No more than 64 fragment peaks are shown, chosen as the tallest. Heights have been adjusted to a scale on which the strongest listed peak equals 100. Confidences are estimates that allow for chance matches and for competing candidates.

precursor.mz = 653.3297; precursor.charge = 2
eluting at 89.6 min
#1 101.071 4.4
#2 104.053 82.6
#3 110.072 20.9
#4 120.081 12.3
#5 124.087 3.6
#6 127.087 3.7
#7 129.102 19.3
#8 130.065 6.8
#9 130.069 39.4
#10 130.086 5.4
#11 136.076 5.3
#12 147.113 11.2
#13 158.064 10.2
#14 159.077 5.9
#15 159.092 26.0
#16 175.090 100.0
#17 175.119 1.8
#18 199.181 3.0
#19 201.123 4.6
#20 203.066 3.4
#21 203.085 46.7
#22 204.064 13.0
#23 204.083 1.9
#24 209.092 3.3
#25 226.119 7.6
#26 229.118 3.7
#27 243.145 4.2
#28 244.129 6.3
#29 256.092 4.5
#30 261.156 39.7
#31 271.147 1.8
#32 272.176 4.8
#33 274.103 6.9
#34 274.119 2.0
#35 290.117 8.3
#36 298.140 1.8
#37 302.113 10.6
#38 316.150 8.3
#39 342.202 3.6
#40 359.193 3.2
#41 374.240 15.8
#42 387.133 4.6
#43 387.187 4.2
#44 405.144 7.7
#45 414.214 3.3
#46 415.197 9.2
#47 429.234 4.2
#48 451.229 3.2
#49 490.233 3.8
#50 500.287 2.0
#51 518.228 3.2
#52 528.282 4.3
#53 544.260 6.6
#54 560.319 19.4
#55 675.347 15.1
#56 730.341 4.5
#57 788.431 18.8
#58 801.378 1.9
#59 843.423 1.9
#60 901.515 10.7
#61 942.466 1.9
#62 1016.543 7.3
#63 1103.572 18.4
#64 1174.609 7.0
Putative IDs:
1. MASDLLDWINK - high, 99%
Calculated mass: 1304.6435 Da
Precursor error: +1.1 ppm
Intensity explained: 77%
Stretches of unproven order: none
Matched peaks: 104.053 (M immonium) | 129.102 (y1-H2O) | 130.086 (y1-NH3) | 147.113 (y1) | 159.077 (AS internal) | 159.092 (W immonium) | 175.090 (a2) | 201.123 (DL-CO internal) | 203.066 (SD internal) | 203.085 (b2) | 229.118 (DL internal) | 243.145 (y2-H2O) | 244.129 (y2-NH3) | 256.092 (ASD-H2O internal) | 261.156 (y2) | 274.103 (ASD internal) | 274.119 (DW-CO internal) | 290.117 (b3) | 298.140 (SDL-H2O internal) | 302.113 (DW internal) | 316.150 (SDL internal) | 342.202 (DLL internal) | 374.240 (y3) | 387.133 (b4-H2O) | 387.187 (ASDL internal) | 405.144 (b4) | 414.214 (WIN internal) | 415.197 (LDW internal) | 429.234 (SDLL internal) | 490.233 (a5) | 518.228 (b5) | 528.282 (LLDW internal) | 560.319 (y4) | 675.347 (y5) | 788.431 (y6) | 901.515 (y7) | 1016.543 (y8) | 1103.572 (y9) | 1174.609 (y10)

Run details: Digestion: trypsin. Instrument: Q Exactive.